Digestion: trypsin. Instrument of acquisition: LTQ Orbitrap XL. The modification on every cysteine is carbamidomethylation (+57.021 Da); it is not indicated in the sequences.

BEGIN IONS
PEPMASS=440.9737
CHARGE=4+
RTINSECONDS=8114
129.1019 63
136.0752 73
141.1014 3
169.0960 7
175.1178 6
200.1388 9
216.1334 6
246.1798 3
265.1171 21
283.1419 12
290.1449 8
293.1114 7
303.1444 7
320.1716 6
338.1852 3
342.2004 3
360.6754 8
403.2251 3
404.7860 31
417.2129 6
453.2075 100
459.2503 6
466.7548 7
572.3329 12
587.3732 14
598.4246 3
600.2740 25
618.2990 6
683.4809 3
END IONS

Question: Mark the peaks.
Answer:
y2 +RD	290.1449
y3 +Y	453.2075
y4 +F	600.2740
b2 +SK	216.1334
b6 2+	360.6754
b7 2+ +L	417.2129
b8 2+ +V	466.7548
b5-H2O 2+	283.1419
YR internal	320.1716
imm. Y	136.0752

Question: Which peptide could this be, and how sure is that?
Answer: SKFGYHLVQTFYRD (prob. 99%)

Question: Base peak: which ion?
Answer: You are looking at y3 at m/z 453.2075, which corresponds to the last 3 residues (YRD), charge 1+.